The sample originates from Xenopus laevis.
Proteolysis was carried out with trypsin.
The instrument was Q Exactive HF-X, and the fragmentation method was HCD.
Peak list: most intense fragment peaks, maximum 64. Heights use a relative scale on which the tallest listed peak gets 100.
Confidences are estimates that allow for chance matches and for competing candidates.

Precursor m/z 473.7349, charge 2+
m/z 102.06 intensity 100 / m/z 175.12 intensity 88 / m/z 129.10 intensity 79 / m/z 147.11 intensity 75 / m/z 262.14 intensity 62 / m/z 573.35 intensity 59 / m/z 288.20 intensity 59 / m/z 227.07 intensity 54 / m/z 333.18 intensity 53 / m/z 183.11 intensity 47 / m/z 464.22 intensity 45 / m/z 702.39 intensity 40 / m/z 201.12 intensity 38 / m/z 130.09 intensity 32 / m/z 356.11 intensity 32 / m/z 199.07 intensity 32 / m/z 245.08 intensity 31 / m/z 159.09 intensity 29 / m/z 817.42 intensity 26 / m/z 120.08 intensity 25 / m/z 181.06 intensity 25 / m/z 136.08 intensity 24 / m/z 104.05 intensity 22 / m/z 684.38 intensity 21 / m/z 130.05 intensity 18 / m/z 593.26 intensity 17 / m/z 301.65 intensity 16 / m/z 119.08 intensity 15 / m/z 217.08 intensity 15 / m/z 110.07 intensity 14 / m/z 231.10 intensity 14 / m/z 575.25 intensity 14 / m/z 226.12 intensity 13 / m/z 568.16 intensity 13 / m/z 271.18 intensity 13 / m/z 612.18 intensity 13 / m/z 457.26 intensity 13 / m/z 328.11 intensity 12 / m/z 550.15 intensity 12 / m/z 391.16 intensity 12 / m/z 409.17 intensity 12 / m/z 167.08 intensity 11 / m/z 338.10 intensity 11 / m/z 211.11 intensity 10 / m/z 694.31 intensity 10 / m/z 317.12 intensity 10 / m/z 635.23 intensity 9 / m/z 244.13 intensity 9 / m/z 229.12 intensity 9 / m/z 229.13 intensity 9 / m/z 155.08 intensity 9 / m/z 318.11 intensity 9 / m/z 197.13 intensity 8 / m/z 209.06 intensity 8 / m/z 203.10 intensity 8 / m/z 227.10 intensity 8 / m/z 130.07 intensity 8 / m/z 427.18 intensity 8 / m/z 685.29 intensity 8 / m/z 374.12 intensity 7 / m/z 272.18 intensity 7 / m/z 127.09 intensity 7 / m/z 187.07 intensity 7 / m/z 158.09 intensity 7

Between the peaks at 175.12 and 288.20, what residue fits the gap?
The residue matching the gap of 113.08 is leucine or isoleucine (L/I), residue mass 113.08.

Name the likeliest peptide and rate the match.
EDEVWLR - firm, 98%

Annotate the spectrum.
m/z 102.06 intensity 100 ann a(1) / m/z 175.12 intensity 88 ann y(1) / m/z 129.10 intensity 79 ann ? / m/z 147.11 intensity 75 ann ? / m/z 262.14 intensity 62 ann ? / m/z 573.35 intensity 59 ann y(4) / m/z 288.20 intensity 59 ann y(2) / m/z 227.07 intensity 54 ann b(2)-H2O / m/z 333.18 intensity 53 ann ? / m/z 183.11 intensity 47 ann ? / m/z 464.22 intensity 45 ann ? / m/z 702.39 intensity 40 ann y(5) / m/z 201.12 intensity 38 ann ? / m/z 130.09 intensity 32 ann ? / m/z 356.11 intensity 32 ann b(3)-H2O / m/z 199.07 intensity 32 ann ? / m/z 245.08 intensity 31 ann b(2) / m/z 159.09 intensity 29 ann imm W / m/z 817.42 intensity 26 ann y(6) / m/z 120.08 intensity 25 ann ? / m/z 181.06 intensity 25 ann ? / m/z 136.08 intensity 24 ann ? / m/z 104.05 intensity 22 ann ? / m/z 684.38 intensity 21 ann y(5)-H2O / m/z 130.05 intensity 18 ann ? / m/z 593.26 intensity 17 ann ? / m/z 301.65 intensity 16 ann ? / m/z 119.08 intensity 15 ann ? / m/z 217.08 intensity 15 ann a(2) / m/z 110.07 intensity 14 ann ? / m/z 231.10 intensity 14 ann ? / m/z 575.25 intensity 14 ann ? / m/z 226.12 intensity 13 ann ? / m/z 568.16 intensity 13 ann ? / m/z 271.18 intensity 13 ann y(2)-NH3 / m/z 612.18 intensity 13 ann ? / m/z 457.26 intensity 13 ann y(3)-NH3 / m/z 328.11 intensity 12 ann ? / m/z 550.15 intensity 12 ann ? / m/z 391.16 intensity 12 ann ? / m/z 409.17 intensity 12 ann ? / m/z 167.08 intensity 11 ann ? / m/z 338.10 intensity 11 ann ? / m/z 211.11 intensity 10 ann ? / m/z 694.31 intensity 10 ann ? / m/z 317.12 intensity 10 ann ? / m/z 635.23 intensity 9 ann ? / m/z 244.13 intensity 9 ann ? / m/z 229.12 intensity 9 ann ? / m/z 229.13 intensity 9 ann ? / m/z 155.08 intensity 9 ann ? / m/z 318.11 intensity 9 ann ? / m/z 197.13 intensity 8 ann ? / m/z 209.06 intensity 8 ann ? / m/z 203.10 intensity 8 ann ? / m/z 227.10 intensity 8 ann ? / m/z 130.07 intensity 8 ann ? / m/z 427.18 intensity 8 ann ? / m/z 685.29 intensity 8 ann ? / m/z 374.12 intensity 7 ann b(3) / m/z 272.18 intensity 7 ann ? / m/z 127.09 intensity 7 ann ? / m/z 187.07 intensity 7 ann ? / m/z 158.09 intensity 7 ann y(1)-NH3

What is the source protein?
Complement C1q tumor necrosis factor-related protein 3-like (LOC108705433, A0A8J1M649), residues 279 to 285.

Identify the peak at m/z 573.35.
The m/z 573.35 peak is y(4), meaning the last 4 residues (VWLR), charge 1+.

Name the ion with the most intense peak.
m/z 102.06 is identified as a(1), representing the first residue (E), charge 1+, minus CO.